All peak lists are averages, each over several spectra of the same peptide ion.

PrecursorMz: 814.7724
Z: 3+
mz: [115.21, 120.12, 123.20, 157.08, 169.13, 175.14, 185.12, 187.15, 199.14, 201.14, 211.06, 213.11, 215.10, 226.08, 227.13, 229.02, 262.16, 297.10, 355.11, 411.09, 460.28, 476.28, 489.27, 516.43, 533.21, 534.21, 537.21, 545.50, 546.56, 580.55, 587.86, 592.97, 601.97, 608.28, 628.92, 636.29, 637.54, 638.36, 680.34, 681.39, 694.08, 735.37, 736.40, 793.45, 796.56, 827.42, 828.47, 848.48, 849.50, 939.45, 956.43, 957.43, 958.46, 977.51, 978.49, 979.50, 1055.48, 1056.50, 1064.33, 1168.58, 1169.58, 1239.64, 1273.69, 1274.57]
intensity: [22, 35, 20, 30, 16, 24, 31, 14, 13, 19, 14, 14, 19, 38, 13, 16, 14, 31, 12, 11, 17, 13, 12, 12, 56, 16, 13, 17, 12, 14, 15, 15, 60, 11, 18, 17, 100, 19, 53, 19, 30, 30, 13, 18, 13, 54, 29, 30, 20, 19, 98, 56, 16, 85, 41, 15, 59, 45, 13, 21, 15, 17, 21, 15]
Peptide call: VIVNTHAIEPQ[Deamidated]ALVEFFGTLSR
Estimated confidence: fair
Runners-up: VIVN[Deamidated]THAIEPQALVEFFGTLSR (speculative)
Annotated peaks for the leading candidate: imm(F) (120.12), y1-H2O (157.08), y1 (175.14), a2 (185.12), b2 (213.11), y2 (262.16), y4 (476.28), b9 2+ (489.27), y5 (533.21), y5 M+1 (534.21), b12-H2O 2+ (628.92), y6 (680.34), y6 M+1 (681.39), b7 (735.37), b7 M+1 (736.40), y7 (827.42), y7 M+1 (828.47), b8 (848.48), b8 M+1 (849.50), y8-NH3 (939.45), y8 (956.43), y8 M+1 (957.43), b9 (977.51), b9 M+1 (978.49), y9 (1055.48), y9 M+1 (1056.50), y10 (1168.58), y10 M+1 (1169.58), y11 (1239.64)

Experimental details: The sample was taken from Zea mays. Fragment ions were generated by HCD. The fragment scans are low resolution (about ±0.5 m/z).